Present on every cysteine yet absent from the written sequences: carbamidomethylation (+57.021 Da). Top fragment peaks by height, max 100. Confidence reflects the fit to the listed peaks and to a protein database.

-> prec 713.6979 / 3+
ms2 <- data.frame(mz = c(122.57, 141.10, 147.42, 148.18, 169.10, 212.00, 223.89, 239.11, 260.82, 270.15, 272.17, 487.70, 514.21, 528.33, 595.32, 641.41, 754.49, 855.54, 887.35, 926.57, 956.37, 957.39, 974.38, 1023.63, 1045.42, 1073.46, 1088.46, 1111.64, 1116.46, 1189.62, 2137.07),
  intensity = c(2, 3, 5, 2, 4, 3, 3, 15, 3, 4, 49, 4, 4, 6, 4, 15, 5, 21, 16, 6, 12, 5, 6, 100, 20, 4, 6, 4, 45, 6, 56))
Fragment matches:
141.10 → int. AP-CO
169.10 → int. AP
270.15 → int. PAT
487.70 → b8²⁺
514.21 → b9-H2O²⁺
528.33 → y4
641.41 → y5
754.49 → y6
855.54 → y7
887.35 → b7
926.57 → y8
956.37 → b8-H2O
974.38 → b8
1023.63 → y9
1045.42 → b9
1088.46 → a10
1116.46 → b10
Assignment: (carb)-AQREDEDSAAPATLLQRPK [fair]
Neutral mass: 2138.072 Da

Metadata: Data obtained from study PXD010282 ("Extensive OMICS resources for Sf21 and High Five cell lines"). The study's record names Spodoptera frugiperda and Trichoplusia ni. Sample details: strain: High Five; material: cells; extract: tryptic peptides, high pH reversed-phase prefractionated; method: MaxQuant Andromeda peak list, HCD FTMS. The protease used was trypsin. Fragments with a clear isotope pattern were recalculated as singly charged ions.